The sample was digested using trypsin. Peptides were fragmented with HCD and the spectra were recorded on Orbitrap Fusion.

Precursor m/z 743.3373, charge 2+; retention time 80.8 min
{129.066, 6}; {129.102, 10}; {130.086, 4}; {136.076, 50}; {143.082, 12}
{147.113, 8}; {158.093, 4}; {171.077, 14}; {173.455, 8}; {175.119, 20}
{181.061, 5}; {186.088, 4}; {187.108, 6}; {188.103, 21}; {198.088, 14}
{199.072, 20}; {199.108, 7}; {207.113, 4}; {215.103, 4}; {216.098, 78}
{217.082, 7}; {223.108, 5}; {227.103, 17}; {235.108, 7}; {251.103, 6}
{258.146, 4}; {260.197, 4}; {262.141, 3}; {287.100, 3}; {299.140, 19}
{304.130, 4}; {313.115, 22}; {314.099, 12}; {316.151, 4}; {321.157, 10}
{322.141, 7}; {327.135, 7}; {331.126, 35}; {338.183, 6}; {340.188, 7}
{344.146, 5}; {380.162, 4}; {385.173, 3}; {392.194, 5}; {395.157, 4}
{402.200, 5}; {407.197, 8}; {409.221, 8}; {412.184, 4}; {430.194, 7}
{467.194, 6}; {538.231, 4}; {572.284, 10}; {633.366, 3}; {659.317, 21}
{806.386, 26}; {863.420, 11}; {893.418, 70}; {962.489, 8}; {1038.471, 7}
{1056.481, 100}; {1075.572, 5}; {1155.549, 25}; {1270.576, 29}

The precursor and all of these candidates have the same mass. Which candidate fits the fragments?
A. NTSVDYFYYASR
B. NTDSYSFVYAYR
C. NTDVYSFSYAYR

Option C.

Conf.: very high, 99%
Ion assignments: 136.076 = Y immonium, 158.093 = y1-NH3, 175.119 = y1, 187.108 = int. DV-CO, 188.103 = a2, 198.088 = b2-H2O, 199.072 = b2-NH3, 207.113 = int. SF-CO, 215.103 = int. DV, 216.098 = b2, 217.082 = int. TD, 223.108 = int. YS-CO, 235.108 = int. SF, 251.103 = int. YS, 304.130 = int. SFS-H2O, 313.115 = b3-H2O, 314.099 = b3-NH3, 316.151 = int. TDV, 321.157 = y2-NH3, 322.141 = int. SFS, 331.126 = b3, 338.183 = y2, 392.194 = y3-NH3, 402.200 = a4, 409.221 = y3, 412.184 = b4-H2O, 430.194 = b4, 572.284 = y4, 659.317 = y5, 806.386 = y6, 893.418 = y7, 1038.471 = y8-H2O, 1056.481 = y8, 1155.549 = y9, 1270.576 = y10